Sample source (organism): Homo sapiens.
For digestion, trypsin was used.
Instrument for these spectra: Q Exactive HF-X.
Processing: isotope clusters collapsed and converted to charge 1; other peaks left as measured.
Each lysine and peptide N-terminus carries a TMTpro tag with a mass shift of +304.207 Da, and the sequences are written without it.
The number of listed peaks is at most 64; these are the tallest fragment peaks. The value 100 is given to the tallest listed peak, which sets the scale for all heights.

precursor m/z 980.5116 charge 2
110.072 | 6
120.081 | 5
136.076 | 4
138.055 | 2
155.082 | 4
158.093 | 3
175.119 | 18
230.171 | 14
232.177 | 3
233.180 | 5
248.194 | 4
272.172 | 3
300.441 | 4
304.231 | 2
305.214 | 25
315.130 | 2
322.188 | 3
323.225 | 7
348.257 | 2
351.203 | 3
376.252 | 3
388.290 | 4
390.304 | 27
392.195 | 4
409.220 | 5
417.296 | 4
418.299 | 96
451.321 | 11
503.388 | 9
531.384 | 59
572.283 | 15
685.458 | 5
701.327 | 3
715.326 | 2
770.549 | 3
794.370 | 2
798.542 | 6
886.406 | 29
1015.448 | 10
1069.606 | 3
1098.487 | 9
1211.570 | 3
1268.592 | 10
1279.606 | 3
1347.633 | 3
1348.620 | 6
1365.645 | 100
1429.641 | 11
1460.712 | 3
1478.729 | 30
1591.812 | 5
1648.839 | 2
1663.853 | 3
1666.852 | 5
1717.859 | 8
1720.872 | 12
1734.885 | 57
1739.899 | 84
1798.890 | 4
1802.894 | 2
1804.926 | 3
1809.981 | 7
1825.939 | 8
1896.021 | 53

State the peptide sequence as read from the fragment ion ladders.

For the precursor at m/z 980.5116 in charge state 2+, the neutral mass is 1959.009 Da.

y ladder from the C-terminus, baseline water + proton = 19.018:
y1 175.119: +156.101 = R
y2 322.188: +147.069 = F
y3 409.220: +87.032 = S
y4 572.283: +163.063 = Y
y5 701.327: +129.044 = E
y7 886.406: +185.079 = a gap consistent with A + N, or G + Q
y8 1015.448: +129.042 = E
y? 1429.641: +414.193 = unidentified residues
Beyond the last y ion, up to the whole peptide (MH+): 530.37 = a gap consistent with L/I + L/I, after taking off the terminal +304.21

b series, N-terminal residue first, counted from a proton (1.007):
b1 418.299: +417.292 = L/I with the terminal +304.21
b2 531.384: +113.085 = L/I
b4 685.458: +154.074 = a gap consistent with G + P
b5 798.542: +113.084 = L/I

From b 798.542, y 1015.448 and the neutral mass: 147.03 = M(+15.99)

From these steps alone: LL[154.074]LM[+15.9949]E[185.079]EYSFR. Leu and Ile weigh the same, so both are written L.

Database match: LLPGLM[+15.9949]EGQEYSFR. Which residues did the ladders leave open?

- PG: calculated 154.074, observed 154.074
- GQ: calculated 185.080, observed 185.079
Peptide mass: 1959.010 Da (calculated).

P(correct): 0.99
Annotation:
ion	m/z
imm F	120.081
imm Y	136.076
y1-17	158.093
y1	175.119
cleaved tag	305.214
int. EGQ	315.130
y2	322.188
a1	390.304
y3-17	392.195
y3	409.220
b1	418.299
a2	503.388
b2	531.384
y4	572.283
b4	685.458
y5	701.327
y12^2	715.326
a5	770.549
b5	798.542
y7	886.406
y8	1015.448
y9-64	1098.487
y10-64	1211.570
y11-64	1268.592
y12-64	1365.645
y12	1429.641
y13-64	1478.729